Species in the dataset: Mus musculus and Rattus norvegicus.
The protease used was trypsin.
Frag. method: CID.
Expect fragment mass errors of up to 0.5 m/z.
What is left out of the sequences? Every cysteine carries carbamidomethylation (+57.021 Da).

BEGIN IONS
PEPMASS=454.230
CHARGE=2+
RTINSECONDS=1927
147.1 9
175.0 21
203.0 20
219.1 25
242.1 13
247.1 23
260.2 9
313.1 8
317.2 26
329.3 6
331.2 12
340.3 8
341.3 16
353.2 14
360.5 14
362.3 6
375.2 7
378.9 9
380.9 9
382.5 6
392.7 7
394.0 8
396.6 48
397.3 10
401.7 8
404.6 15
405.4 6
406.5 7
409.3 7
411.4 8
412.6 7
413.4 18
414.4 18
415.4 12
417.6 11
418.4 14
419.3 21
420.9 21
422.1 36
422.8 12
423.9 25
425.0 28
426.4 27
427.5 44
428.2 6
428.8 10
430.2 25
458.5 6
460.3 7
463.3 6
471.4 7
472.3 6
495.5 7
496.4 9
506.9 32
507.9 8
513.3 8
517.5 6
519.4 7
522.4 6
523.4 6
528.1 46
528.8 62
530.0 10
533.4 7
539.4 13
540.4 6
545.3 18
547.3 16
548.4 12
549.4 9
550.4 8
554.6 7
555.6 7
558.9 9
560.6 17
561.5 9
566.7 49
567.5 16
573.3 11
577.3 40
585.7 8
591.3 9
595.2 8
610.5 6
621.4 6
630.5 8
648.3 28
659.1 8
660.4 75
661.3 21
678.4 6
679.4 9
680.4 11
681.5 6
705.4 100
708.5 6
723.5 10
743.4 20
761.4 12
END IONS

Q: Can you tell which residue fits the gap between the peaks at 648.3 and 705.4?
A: Observed 57.1, residue mass 57.0, matched to glycine (G).

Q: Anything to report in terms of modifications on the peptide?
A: Yes, the following: oxidation on M5.

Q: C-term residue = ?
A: K, that is, lysine.

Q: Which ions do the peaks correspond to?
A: 147.1 y1, 175.0 a2, 203.0 b2, 242.1 b3-H2O, 260.2 y2 or b3, 313.1 b4-H2O, 317.2 y3, 331.2 b4, 353.2 y7^2, 396.6 y8^2, 577.3 y5, 591.3 b6, 648.3 y6, 705.4 y7, 743.4 b8-H2O, 761.4 b8

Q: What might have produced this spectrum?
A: DSGAM[Oxidation]LGLK
Conf.: almost certain

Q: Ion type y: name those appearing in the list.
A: y1, y3, y5, y6, y7 and y8.

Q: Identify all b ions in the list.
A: b2, b4, b6 and b8.

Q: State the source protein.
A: Regulating synaptic membrane exocytosis protein 2 (Rims2, Q9EQZ7, Mus musculus), residues 683 to 691 (not unique: other genes encoding it, 1).

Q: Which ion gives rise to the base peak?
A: The ion y7 accounts for m/z 705.4: the last 7 residues (GAMLGLK), charge 1+.